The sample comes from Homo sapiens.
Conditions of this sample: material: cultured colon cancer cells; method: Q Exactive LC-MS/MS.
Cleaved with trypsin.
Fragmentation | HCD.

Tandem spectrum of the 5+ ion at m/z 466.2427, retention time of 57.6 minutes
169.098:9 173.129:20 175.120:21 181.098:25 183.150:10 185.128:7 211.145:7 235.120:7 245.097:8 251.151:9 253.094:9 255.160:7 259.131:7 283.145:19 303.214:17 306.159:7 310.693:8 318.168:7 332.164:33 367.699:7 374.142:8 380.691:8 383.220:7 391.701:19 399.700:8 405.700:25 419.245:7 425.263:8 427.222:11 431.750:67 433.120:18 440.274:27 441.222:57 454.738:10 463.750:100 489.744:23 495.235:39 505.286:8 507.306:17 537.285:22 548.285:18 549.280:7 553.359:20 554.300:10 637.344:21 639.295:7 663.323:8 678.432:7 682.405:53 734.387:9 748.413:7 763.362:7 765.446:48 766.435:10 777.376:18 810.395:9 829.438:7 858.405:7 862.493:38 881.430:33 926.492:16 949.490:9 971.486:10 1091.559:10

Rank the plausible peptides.
NKDHPAFAPLYFPM[Oxidation]ELHRK
Certainty: 0.99

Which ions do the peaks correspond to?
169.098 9 PA internal
173.129 20 unassigned
175.120 21 unassigned
181.098 25 unassigned
183.150 10 PL-CO internal
185.128 7 unassigned
211.145 7 PL internal
235.120 7 HP internal
245.097 8 PM[Oxidation] internal
251.151 9 LH internal
253.094 9 DH internal
255.160 7 unassigned
259.131 7 unassigned
283.145 19 unassigned
303.214 17 y2
306.159 7 HPA internal
310.693 8 unassigned
318.168 7 unassigned
332.164 33 b6^2
367.699 7 unassigned
374.142 8 PM[Oxidation]E internal
380.691 8 unassigned
383.220 7 unassigned
391.701 19 unassigned
399.700 8 unassigned
405.700 25 b7^2
419.245 7 unassigned
425.263 8 unassigned
427.222 11 unassigned
431.750 67 y7-CH4SO^2
433.120 18 unassigned
440.274 27 y3
441.222 57 b8^2
454.738 10 y7-H2O^2
463.750 100 y7^2
489.744 23 b9^2
495.235 39 b4
505.286 8 y8-CH4SO^2
507.306 17 unassigned
537.285 22 y8^2
548.285 18 unassigned
549.280 7 unassigned
553.359 20 y4
554.300 10 unassigned
637.344 21 unassigned
639.295 7 unassigned
663.323 8 b6
678.432 7 unassigned
682.405 53 y5
734.387 9 unassigned
748.413 7 unassigned
763.362 7 unassigned
765.446 48 unassigned
766.435 10 unassigned
777.376 18 unassigned
810.395 9 b7
829.438 7 y6
858.405 7 unassigned
862.493 38 y7-CH4SO
881.430 33 b8
926.492 16 y7
949.490 9 unassigned
971.486 10 unassigned
1091.559 10 b10

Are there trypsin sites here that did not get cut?
2 altogether: after K2 and R18.

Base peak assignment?
m/z 463.750 is due to y7^2, that is, the last 7 residues (PMELHRK), charge 2+.